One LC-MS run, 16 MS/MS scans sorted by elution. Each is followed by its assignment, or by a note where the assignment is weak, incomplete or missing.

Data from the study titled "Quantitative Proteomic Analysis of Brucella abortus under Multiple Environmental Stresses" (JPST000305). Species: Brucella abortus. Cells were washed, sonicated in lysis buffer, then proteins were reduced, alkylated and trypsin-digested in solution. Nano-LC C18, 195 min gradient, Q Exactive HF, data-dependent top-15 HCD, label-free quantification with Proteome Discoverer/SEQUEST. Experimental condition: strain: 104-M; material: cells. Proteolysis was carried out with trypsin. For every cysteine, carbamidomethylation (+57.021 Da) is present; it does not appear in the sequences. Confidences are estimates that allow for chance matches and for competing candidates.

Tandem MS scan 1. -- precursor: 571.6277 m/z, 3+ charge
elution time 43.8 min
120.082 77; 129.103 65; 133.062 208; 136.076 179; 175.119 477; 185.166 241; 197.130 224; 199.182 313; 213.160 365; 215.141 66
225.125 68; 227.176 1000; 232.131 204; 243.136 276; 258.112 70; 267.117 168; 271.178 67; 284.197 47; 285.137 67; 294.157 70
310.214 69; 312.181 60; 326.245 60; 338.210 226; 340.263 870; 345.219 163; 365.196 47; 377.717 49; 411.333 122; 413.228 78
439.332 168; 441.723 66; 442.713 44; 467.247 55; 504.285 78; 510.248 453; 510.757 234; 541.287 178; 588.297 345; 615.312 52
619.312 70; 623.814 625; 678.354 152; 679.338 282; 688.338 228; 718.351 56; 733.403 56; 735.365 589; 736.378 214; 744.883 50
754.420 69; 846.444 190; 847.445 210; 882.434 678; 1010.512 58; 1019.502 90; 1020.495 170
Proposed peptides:
1. [Gln->pyro-Glu]-QLLEAGVHFGHQTHR, very high, 99%
Interpreted peaks: 120.082 [imm. F]; 175.119 [y1]; 197.130 [a2]; 199.182 [int LL-CO]; 215.141 [int LE-CO]; 225.125 [b2]; 227.176 [int LL]; 243.136 [int LE]; 258.112 [int EAG]; 285.137 [int HF]; 294.157 [int GVH]; 310.214 [a3]; 312.181 [y2]; 338.210 [b3]; 365.196 [int AGVH]; 413.228 [y3]; 441.723 [y7^2+]; 467.247 [b4]; 510.248 [y8^2+]; 541.287 [y4]; 588.297 [y10^2+]; 615.312 [y11-NH3^2+]; 623.814 [y11^2+]; 678.354 [y5]; 679.338 [y12-H2O^2+]; 688.338 [y12^2+]; 718.351 [y6-NH3]; 735.365 [y6]; 736.378 [y13-NH3^2+]; 744.883 [y13^2+]; 882.434 [y7]; 1019.502 [y8]

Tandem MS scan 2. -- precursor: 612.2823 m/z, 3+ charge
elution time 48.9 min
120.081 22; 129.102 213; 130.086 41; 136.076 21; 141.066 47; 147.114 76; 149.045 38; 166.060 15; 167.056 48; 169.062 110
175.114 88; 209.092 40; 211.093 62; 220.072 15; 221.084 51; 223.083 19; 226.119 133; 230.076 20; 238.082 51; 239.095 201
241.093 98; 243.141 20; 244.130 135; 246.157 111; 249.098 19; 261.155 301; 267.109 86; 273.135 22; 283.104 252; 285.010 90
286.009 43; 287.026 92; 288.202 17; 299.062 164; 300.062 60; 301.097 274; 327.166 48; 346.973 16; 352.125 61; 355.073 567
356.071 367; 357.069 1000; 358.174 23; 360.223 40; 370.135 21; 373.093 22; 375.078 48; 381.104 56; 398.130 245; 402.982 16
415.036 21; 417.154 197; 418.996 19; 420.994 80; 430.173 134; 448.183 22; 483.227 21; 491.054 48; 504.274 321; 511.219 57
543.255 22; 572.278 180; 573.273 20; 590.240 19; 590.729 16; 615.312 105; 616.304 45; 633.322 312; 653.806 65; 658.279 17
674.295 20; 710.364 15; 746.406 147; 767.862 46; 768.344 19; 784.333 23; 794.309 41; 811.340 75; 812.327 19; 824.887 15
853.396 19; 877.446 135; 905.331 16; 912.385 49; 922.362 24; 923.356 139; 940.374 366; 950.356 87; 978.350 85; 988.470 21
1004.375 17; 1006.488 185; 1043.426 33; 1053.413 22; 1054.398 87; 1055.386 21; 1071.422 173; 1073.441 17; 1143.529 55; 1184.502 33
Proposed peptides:
1. EGNDLYHEMIESGVNK, very high, 99%
Interpreted peaks: 129.102 [y1-H2O]; 130.086 [y1-NH3]; 136.076 [imm. Y]; 147.114 [y1]; 169.062 [b2-H2O]; 244.130 [y2-NH3]; 261.155 [y2]; 283.104 [b3-H2O]; 358.174 [int SGVN]; 360.223 [y3]; 398.130 [b4-H2O]; 430.173 [int YHE]; 504.274 [y5]; 511.219 [b5-H2O]; 543.255 [int LYHE]; 572.278 [y10^2+]; 615.312 [y6-H2O]; 633.322 [y6]; 653.806 [y11^2+]; 746.406 [y7]; 767.862 [y13^2+]; 811.340 [b7-H2O]; 812.327 [b7-NH3]; 824.887 [y14^2+]; 853.396 [y15^2+]; 877.446 [y8]; 940.374 [b8-H2O]; 988.470 [y9-H2O]; 1006.488 [y9]; 1071.422 [b9-H2O]; 1184.502 [b10-H2O]

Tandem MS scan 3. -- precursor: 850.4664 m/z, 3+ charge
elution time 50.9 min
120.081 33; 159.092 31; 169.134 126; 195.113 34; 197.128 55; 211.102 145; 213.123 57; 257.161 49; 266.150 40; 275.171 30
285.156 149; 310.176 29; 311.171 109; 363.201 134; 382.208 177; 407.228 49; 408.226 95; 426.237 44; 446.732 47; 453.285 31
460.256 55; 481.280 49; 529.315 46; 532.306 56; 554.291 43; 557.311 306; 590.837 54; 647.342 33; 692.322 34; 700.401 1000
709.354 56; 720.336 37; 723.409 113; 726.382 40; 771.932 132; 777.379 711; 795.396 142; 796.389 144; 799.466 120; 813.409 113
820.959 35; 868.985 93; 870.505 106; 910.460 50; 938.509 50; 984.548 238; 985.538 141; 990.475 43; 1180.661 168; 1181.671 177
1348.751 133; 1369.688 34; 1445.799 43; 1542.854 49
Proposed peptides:
1. LGNLDNVSPPPPPAPVNAVPAGTVQK, very high, 99%
Interpreted peaks: 169.134 [int PV-CO]; 195.113 [int PP]; 197.128 [int PV]; 257.161 [a3]; 266.150 [int PPA]; 275.171 [y2]; 285.156 [b3]; 311.171 [int PVN]; 363.201 [int PPPA]; 382.208 [int APVN]; 426.237 [int PAGTV]; 460.256 [int PPPPA]; 532.306 [y5]; 554.291 [int PAGTVQ]; 557.311 [int PPPPPA]; 590.837 [y12^2+]; 700.401 [y7]; 709.354 [b7-NH3]; 723.409 [y15^2+]; 726.382 [b7]; 771.932 [y16^2+]; 795.396 [b8-H2O]; 796.389 [b8-NH3]; 799.466 [y8]; 813.409 [b8]; 868.985 [y18^2+]; 870.505 [y9]; 910.460 [b9]; 984.548 [y10]; 990.475 [b10-NH3]; 1180.661 [y12]; 1181.671 [y12 isotope]; 1348.751 [y14]; 1369.688 [b14]; 1445.799 [y15]; 1542.854 [y16]

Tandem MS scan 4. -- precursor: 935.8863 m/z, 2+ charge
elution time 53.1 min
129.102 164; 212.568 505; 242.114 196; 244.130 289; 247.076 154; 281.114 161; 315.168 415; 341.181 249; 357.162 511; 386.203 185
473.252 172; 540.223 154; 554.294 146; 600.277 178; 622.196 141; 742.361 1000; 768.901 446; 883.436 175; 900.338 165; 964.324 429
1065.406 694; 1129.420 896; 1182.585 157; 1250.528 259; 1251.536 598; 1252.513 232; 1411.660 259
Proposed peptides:
1. KDAAPAGMPGGM[Oxidation]GGMGGMDF, very low, 35%
2. KDAAPAGMPGGMGGM[Oxidation]GGMDF, very low, 30%
3. KDAAPAGMPGGMGGMGGM[Oxidation]DF, very low, 25%
Interpreted peaks, assuming the first: 244.130 [b2]; 281.114 [y2]; 315.168 [b3]; 357.162 [int PAGM]; 386.203 [b4]; 554.294 [b6]; 742.361 [b8]; 1129.420 [y12]

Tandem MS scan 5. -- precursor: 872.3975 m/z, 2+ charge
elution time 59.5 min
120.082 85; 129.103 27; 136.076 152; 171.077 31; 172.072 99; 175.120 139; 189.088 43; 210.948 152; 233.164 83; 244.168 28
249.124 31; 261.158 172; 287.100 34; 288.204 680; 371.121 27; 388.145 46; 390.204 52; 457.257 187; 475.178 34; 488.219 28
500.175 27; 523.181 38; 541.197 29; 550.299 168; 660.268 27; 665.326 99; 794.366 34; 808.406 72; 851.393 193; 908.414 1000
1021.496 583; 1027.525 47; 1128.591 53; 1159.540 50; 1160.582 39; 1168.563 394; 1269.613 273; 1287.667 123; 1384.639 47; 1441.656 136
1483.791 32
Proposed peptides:
1. STNGDTFLGGEDFDIR, very high, 99%
Interpreted peaks: 120.082 [imm. F]; 171.077 [b2-H2O]; 172.072 [int NG]; 175.120 [y1]; 189.088 [b2]; 233.164 [int FL-CO]; 249.124 [int TF]; 261.158 [int FL]; 287.100 [int NGD]; 288.204 [y2]; 388.145 [int TNGD]; 475.178 [b5]; 550.299 [y4]; 665.326 [y5]; 794.366 [y6]; 851.393 [y7]; 908.414 [y8]; 1021.496 [y9]; 1168.563 [y10]; 1269.613 [y11]; 1384.639 [y12]; 1441.656 [y13]

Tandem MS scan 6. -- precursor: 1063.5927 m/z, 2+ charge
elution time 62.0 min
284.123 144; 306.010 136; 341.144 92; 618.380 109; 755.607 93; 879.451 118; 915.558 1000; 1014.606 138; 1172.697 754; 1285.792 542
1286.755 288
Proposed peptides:
1. VTNPADGSVIGTVPSLSVATIK, low, 60%
Interpreted peaks: 618.380 [y6]; 915.558 [y9]; 1014.606 [y10]; 1172.697 [y12]; 1285.792 [y13]

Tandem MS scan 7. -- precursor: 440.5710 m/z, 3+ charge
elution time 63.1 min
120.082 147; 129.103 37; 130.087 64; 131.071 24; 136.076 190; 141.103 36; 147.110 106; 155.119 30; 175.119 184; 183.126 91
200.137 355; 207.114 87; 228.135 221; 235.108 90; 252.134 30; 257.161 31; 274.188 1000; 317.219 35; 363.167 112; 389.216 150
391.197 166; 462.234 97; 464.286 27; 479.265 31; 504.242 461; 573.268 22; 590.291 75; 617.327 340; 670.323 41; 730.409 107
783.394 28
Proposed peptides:
1. NIYAQIIDDVR, very high, 99%
Interpreted peaks: 136.076 [imm. Y]; 175.119 [y1]; 200.137 [a2]; 207.114 [int YA-CO]; 228.135 [b2]; 235.108 [int YA]; 257.161 [y2-NH3]; 274.188 [y2]; 363.167 [int YAQ]; 389.216 [y3]; 391.197 [b3]; 462.234 [b4]; 504.242 [y4]; 573.268 [b5-NH3]; 590.291 [b5]; 617.327 [y5]; 730.409 [y6]

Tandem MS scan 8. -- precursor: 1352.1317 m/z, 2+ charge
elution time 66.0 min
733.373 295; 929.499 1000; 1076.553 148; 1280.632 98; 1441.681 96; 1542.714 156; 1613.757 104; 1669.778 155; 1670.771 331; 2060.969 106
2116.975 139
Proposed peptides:
1. ATIGNMGPEYGATCGFFPVDQETLK, low, 60%
Interpreted peaks: 733.373 [y6]; 929.499 [y8]; 1076.553 [y9]; 1280.632 [y11]; 1669.778 [y15]

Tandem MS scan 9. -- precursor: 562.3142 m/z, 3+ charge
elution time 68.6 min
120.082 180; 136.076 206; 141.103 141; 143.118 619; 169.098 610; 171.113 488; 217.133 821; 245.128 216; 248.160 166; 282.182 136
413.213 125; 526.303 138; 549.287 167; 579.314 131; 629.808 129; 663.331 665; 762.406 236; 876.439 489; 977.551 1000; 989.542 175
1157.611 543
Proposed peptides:
1. GLLPFPAINVNDSVTK, very high, 99%
Interpreted peaks: 120.082 [imm. F]; 141.103 [int PA-CO]; 143.118 [a2]; 169.098 [int PA]; 171.113 [b2]; 217.133 [int PF-CO]; 245.128 [int PF]; 248.160 [y2]; 282.182 [int PAI]; 526.303 [int PFPAI]; 549.287 [y5]; 579.314 [y11^2+]; 663.331 [y6]; 762.406 [y7]; 876.439 [y8]; 989.542 [y9]; 1157.611 [y11]

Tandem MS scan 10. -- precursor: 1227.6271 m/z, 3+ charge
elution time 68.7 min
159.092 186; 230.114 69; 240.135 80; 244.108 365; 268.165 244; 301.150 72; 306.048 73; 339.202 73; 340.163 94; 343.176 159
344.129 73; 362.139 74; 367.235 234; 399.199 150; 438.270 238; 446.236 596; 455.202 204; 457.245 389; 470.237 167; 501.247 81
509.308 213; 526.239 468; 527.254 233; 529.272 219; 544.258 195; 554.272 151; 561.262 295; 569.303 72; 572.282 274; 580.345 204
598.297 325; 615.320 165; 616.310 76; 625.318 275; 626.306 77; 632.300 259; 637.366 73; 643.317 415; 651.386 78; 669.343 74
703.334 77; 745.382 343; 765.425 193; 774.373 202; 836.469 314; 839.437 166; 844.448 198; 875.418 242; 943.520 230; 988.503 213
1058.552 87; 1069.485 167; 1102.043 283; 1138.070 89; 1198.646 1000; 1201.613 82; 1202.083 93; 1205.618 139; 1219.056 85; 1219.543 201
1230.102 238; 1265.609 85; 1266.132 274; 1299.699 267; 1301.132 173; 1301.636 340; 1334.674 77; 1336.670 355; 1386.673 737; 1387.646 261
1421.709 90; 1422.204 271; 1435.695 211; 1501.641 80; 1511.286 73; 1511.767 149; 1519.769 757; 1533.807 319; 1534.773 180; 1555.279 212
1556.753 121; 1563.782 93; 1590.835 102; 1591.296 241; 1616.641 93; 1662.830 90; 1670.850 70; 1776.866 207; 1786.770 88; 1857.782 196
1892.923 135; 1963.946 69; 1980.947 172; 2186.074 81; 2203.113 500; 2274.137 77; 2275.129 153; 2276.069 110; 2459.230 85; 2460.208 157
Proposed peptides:
1. WGVSAAAPVAVAAAGGAAPAAAAEEKTEFDVVLADGGANK, very high, 99%
Interpreted peaks: 159.092 [imm. W]; 230.114 [int SAA]; 240.135 [int AAP]; 244.108 [b2]; 268.165 [int APV]; 301.150 [int SAAA]; 339.202 [int AAPV]; 343.176 [b3]; 367.235 [int PVAV]; 438.270 [int PVAVA]; 446.236 [y5]; 501.247 [b5]; 509.308 [int PVAVAA]; 554.272 [b6-H2O]; 561.262 [y6]; 572.282 [b6]; 615.320 [a7]; 625.318 [b7-H2O]; 632.300 [y7]; 643.317 [b7]; 745.382 [y8]; 839.437 [b9]; 844.448 [y9]; 943.520 [y10]; 1058.552 [y11]; 1102.043 [y22^2+]; 1201.613 [y25^2+]; 1205.618 [y12]; 1230.102 [y26^2+]; 1265.609 [y27^2+]; 1301.132 [y28^2+]; 1301.636 [y28^2+ isotope]; 1334.674 [y13]; 1336.670 [y29^2+]; 1421.709 [y31^2+]; 1422.204 [y31^2+ isotope]; 1435.695 [y14]; 1511.286 [y33-NH3^2+]; 1519.769 [y33^2+]; 1555.279 [y34^2+]; 1563.782 [y15]; 1590.835 [y35^2+]; 1892.923 [y18]; 1963.946 [y19]; 2186.074 [y22-NH3]; 2203.113 [y22]; 2274.137 [y23]; 2275.129 [y23 isotope]; 2459.230 [y26]

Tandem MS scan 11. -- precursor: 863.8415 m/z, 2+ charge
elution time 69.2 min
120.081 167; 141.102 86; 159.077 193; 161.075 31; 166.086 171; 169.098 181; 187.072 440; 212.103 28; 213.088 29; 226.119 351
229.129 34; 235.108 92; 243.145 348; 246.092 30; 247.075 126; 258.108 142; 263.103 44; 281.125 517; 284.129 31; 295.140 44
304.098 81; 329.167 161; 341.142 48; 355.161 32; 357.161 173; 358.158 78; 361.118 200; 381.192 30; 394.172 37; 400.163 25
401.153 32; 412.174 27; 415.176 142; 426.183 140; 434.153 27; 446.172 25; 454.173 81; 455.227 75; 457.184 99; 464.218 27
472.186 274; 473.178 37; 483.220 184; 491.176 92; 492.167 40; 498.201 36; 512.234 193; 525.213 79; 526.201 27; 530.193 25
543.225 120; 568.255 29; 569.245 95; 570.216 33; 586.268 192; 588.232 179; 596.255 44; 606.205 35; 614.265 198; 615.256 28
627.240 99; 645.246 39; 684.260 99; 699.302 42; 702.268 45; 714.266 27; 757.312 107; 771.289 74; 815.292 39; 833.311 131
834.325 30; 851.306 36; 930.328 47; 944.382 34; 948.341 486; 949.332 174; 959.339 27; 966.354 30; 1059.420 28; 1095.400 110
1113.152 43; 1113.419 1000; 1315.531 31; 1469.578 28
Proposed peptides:
1. DAAPAGMPGGMGGMGGMDF, very high, 99%
Interpreted peaks: 120.081 [imm. F]; 159.077 [a2]; 166.086 [y1]; 187.072 [b2]; 212.103 [int PGG]; 226.119 [int PAG]; 246.092 [int GGM]; 258.108 [b3]; 263.103 [y2-H2O]; 304.098 [int GMD]; 355.161 [b4]; 357.161 [int PAGM]; 361.118 [int GGMD]; 400.163 [int PGGMG]; 455.227 [a6]; 457.184 [int PGGMGG]; 483.220 [b6]; 526.201 [y5]; 586.268 [a7]; 596.255 [b7-H2O]; 614.265 [b7]; 714.266 [y7]; 771.289 [y8]; 959.339 [y10]; 1095.400 [y12-H2O]; 1113.419 [y12]; 1315.531 [b16]; 1469.578 [y16]

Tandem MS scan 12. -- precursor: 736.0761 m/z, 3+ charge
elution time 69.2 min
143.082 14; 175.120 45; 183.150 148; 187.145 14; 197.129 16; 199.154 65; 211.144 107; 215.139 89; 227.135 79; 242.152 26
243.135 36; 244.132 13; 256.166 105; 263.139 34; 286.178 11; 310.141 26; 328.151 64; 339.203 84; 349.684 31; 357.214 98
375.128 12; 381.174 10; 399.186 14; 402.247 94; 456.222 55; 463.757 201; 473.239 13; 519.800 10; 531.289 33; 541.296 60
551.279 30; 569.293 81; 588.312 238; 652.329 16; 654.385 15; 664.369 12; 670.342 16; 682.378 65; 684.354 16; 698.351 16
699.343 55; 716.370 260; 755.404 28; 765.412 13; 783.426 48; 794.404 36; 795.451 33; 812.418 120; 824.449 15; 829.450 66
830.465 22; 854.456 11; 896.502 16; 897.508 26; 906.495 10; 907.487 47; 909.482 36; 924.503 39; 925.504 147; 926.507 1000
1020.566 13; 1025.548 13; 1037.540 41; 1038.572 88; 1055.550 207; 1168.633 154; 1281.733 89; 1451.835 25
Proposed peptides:
1. AAITPETAGILLEPIQGEGGLR, very high, 99%
Interpreted peaks: 143.082 [b2]; 175.120 [y1]; 183.150 [int PI-CO]; 187.145 [int IT-CO]; 197.129 [int IT-H2O]; 211.144 [int PI]; 215.139 [int IT]; 242.152 [int IQ]; 243.135 [int LE]; 256.166 [b3]; 286.178 [int AIT]; 310.141 [int TPE-H2O]; 328.151 [int TPE]; 339.203 [b4-H2O]; 349.684 [y7-H2O^2+]; 357.214 [b4]; 399.186 [int PETA]; 402.247 [y4]; 463.757 [y9^2+]; 531.289 [y5]; 569.293 [int PETAGI]; 588.312 [y6]; 684.354 [b7]; 698.351 [y7-H2O]; 699.343 [y7-NH3]; 716.370 [y7]; 794.404 [b9-H2O]; 812.418 [b9]; 829.450 [y8]; 897.508 [a10]; 907.487 [b10-H2O]; 909.482 [y9-NH3]; 925.504 [b10]; 926.507 [y9]; 1020.566 [b11-H2O]; 1037.540 [y10-H2O]; 1055.550 [y10]; 1168.633 [y11]; 1451.835 [y14]

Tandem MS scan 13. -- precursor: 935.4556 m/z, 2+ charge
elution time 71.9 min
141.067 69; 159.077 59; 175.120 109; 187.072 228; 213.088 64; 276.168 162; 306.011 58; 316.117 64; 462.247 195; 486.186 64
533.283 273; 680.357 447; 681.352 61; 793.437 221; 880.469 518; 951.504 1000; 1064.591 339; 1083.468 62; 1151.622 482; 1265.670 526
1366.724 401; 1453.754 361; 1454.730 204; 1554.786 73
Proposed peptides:
1. GEETSTNSIASIFAWTR, very high, 99%
Interpreted peaks: 159.077 [a2]; 175.120 [y1]; 187.072 [b2]; 276.168 [y2]; 316.117 [b3]; 462.247 [y3]; 486.186 [b5-H2O]; 533.283 [y4]; 680.357 [y5]; 793.437 [y6]; 880.469 [y7]; 951.504 [y8]; 1064.591 [y9]; 1151.622 [y10]; 1265.670 [y11]; 1366.724 [y12]; 1453.754 [y13]; 1554.786 [y14]

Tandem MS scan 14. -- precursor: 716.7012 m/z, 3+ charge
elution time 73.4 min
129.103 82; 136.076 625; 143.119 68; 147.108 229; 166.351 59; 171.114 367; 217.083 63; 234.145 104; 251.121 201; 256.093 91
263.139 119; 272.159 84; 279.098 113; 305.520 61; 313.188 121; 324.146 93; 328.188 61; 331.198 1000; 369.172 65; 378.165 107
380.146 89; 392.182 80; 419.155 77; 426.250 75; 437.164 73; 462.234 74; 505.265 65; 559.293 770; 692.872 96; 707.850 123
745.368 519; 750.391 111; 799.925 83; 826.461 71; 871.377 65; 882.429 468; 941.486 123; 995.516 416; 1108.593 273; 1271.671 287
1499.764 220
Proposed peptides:
1. LGTDYVDLYLIHWPMPSK, very high, 99%
Interpreted peaks: 129.103 [y1-H2O]; 136.076 [imm. Y]; 143.119 [a2]; 171.114 [b2]; 217.083 [int TD]; 234.145 [y2]; 263.139 [int YV]; 272.159 [b3]; 279.098 [int DY]; 313.188 [y3-H2O]; 324.146 [int HW]; 328.188 [int VDL]; 331.198 [y3]; 369.172 [b4-H2O]; 378.165 [int DYV]; 380.146 [int TDY]; 392.182 [int DLY]; 437.164 [int GTDY]; 462.234 [y4]; 505.265 [int DLYL]; 559.293 [y5]; 692.872 [y11^2+]; 745.368 [y6]; 750.391 [y12^2+]; 799.925 [y13^2+]; 882.429 [y7]; 995.516 [y8]; 1108.593 [y9]; 1271.671 [y10]; 1499.764 [y12]

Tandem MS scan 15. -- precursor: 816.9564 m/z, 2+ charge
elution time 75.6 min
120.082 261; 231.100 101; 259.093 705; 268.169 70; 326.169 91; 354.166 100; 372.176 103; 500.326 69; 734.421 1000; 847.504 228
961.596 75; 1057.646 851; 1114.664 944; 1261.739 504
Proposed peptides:
1. EEIFGPLLPVISYR, high, 90%
Interpreted peaks: 120.082 [imm. F]; 231.100 [a2]; 259.093 [b2]; 354.166 [b3-H2O]; 372.176 [b3]; 734.421 [y6]; 847.504 [y7]; 1057.646 [y9]; 1114.664 [y10]; 1261.739 [y11]

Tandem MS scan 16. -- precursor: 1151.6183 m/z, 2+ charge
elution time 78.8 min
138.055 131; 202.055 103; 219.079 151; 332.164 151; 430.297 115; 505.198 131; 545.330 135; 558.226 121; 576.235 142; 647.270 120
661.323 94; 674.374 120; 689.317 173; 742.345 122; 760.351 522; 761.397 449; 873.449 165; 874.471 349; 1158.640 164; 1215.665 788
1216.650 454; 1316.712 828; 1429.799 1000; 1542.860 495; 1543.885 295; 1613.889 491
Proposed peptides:
1. AM[Oxidation]LEDIAILTGGQVISEDLGIK, very high, 99%
Interpreted peaks: 219.079 [b2]; 332.164 [b3]; 430.297 [y4]; 505.198 [int M[Oxidation]LED]; 545.330 [y5]; 558.226 [b5-H2O]; 576.235 [b5]; 661.323 [a6]; 674.374 [y6]; 689.317 [b6]; 742.345 [b7-H2O]; 760.351 [b7]; 761.397 [y7]; 873.449 [b8]; 874.471 [y8]; 1158.640 [y11]; 1215.665 [y12]; 1316.712 [y13]; 1429.799 [y14]; 1542.860 [y15]; 1613.889 [y16]